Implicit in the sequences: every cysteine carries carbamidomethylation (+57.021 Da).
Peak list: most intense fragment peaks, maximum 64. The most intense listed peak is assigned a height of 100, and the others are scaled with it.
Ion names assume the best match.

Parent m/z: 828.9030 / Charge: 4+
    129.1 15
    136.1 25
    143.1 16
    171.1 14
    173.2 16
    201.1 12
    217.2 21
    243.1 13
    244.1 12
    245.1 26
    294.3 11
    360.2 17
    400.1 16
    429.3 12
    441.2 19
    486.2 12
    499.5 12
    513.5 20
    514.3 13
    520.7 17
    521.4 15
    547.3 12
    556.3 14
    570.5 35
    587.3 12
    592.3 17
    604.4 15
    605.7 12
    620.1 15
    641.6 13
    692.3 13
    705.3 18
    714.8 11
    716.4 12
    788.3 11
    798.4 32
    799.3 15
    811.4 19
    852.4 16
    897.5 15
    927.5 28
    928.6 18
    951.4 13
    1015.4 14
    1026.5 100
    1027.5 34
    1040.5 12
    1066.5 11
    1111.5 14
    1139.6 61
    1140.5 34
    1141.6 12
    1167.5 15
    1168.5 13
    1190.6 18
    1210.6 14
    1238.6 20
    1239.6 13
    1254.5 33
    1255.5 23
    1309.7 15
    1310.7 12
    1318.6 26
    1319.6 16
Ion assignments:
- 129.1: y1-H2O
- 136.1: immonium Y
- 143.1: a2
- 171.1: b2
- 294.3: y2
- 441.2: y3
- 570.5: b10^2
- 587.3: y4-NH3
- 604.4: y4
- 620.1: b11^2
- 705.3: y5
- 716.4: y11^2
- 798.4: b7
- 799.3: b7 isotope
- 852.4: y6
- 897.5: b8
- 1015.4: y7
- 1026.5: b9
- 1027.5: b9 isotope
- 1139.6: b10
- 1140.5: b10 isotope
- 1210.6: a11
- 1238.6: b11
- 1239.6: b11 isotope
- 1309.7: b12
- 1310.7: b12 isotope
- 1318.6: y10
- 1319.6: y10 isotope
Leading candidate: VALQRDDVELVAVNDPFISTDYM(+15.99)TYM(+15.99)FK, 99%
Modifications: oxidation on M23 and oxidation on M26; Molecular formula: C148H226N34O48S2; Cleavages seen: 15 of 27; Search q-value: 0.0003; Species: Solanum lycopersicum

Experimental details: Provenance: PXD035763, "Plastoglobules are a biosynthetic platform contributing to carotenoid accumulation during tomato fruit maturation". The sample analysed here came from Solanum lycopersicum. Sample conditions: strain: Micro-Tom; material: fruit plastoglobules. Digestion: trypsin. Tandem mass spectra were obtained on Orbitrap Exploris 480. Fragments were measured at unit resolution, so match them within 0.5 m/z.